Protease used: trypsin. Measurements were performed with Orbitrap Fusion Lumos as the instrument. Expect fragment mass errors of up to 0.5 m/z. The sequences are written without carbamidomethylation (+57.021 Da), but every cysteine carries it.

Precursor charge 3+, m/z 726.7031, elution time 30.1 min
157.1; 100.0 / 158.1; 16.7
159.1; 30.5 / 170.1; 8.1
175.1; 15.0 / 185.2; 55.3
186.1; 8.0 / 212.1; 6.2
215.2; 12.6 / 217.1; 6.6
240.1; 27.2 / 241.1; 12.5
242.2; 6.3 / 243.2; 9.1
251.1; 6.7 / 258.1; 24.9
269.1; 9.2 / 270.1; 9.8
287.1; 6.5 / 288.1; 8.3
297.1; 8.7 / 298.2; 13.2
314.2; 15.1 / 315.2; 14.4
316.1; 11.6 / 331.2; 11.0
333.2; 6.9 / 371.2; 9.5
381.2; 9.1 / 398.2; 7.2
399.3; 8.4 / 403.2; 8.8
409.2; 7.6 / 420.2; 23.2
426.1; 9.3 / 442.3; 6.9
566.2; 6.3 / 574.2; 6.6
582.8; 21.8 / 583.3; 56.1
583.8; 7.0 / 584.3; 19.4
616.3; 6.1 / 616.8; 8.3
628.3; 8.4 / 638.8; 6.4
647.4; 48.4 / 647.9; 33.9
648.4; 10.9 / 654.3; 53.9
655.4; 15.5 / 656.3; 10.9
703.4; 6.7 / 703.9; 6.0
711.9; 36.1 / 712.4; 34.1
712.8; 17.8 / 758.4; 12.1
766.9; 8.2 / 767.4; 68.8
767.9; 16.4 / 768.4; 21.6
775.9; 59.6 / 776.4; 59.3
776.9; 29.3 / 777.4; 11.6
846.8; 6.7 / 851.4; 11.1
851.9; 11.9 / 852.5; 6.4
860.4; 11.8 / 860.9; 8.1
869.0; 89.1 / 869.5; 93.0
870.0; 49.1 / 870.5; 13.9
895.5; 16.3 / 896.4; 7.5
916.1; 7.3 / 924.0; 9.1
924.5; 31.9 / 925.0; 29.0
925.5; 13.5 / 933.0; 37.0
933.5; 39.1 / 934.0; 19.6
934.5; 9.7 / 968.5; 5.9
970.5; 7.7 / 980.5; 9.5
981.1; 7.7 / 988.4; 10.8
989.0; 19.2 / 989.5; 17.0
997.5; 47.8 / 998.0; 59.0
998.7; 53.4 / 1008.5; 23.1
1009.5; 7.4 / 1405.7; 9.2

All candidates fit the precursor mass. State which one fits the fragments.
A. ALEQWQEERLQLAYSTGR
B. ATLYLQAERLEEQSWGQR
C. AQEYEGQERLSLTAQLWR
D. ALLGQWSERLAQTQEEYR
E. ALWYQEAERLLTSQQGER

A
Count of matched b and y ions: 19 for A, 2 for B, 4 for C, 7 for D and 9 for E.

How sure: almost certain, 99%
Fragment ions:
a2 or y1-H2O	157.1
imm(W)	159.1
y1	175.1
b2	185.2
y2-NH3	215.2
b3	314.2
y3	333.2
y4-NH3	403.2
y4	420.2
b4	442.3
y5-NH3	566.2
y10++	582.8
y5	583.3
b5	628.3
y11++	647.4
y6	654.3
y6 13C	655.4
y12++	711.9
y7	767.4
y13++	775.9
y14++	869.0
y8	895.5
y8 13C	896.4
y15++	933.0
y16++	997.5
y9	1008.5
y9 13C	1009.5